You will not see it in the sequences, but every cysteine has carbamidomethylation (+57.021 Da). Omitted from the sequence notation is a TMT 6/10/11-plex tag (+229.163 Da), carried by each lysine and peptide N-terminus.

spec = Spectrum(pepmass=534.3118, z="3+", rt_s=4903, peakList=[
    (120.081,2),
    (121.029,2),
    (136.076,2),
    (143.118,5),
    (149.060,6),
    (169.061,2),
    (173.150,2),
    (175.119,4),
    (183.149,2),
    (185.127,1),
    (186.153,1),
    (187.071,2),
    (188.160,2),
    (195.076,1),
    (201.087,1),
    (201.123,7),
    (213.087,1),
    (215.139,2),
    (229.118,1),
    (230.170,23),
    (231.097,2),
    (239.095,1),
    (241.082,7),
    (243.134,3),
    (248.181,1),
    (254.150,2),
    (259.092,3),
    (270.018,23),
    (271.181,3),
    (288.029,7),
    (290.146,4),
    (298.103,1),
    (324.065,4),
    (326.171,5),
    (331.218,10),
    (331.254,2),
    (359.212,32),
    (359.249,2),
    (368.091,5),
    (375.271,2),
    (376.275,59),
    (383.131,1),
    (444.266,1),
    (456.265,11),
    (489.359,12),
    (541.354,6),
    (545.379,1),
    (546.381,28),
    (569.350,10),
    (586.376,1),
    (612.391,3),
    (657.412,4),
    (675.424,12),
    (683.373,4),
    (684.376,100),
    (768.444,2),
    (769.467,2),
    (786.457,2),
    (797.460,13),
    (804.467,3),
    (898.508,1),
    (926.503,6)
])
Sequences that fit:
  EPIDIEEGIK (99%)
Mods: only the fixed ones | Chemical formula: C66[13C]8H123N13[15N]2O23 | Calculated monoisotopic mass: 1599.9125 Da | Matched intensity: 79% | Backbone bonds with an ion: 9 of 9 | Species: Homo sapiens | Stretches of unproven order: none
Explained peaks: y1 at 376.275 | y2 at 489.359 | y3 at 546.381 | y4 at 675.424 | y5 at 804.467 | b1 at 359.212 | b2 at 456.265 | b3 at 569.350 | b4 at 684.376 | b5 at 797.460 | b6 at 926.503 | y1-NH3 at 359.249 | y4-H2O at 657.412 | y5-H2O at 786.457 | a1 at 331.218 | a3 at 541.354 | a5 at 769.467 | a6 at 898.508 | int EG-H2O at 169.061 | int EG at 187.071 | int ID-CO at 201.123 | int IE-CO at 215.139 | int ID at 229.118 | int EE-CO at 231.097 | int EE-H2O at 241.082 | int IE at 243.134 | int EE at 259.092 | int PID at 326.171 | cleaved tag at 230.170

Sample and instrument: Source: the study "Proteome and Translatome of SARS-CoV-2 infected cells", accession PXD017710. Taxon: Homo sapiens. Enzyme used for proteolysis: trypsin. Fragmentation: HCD; instrument: Q Exactive HF.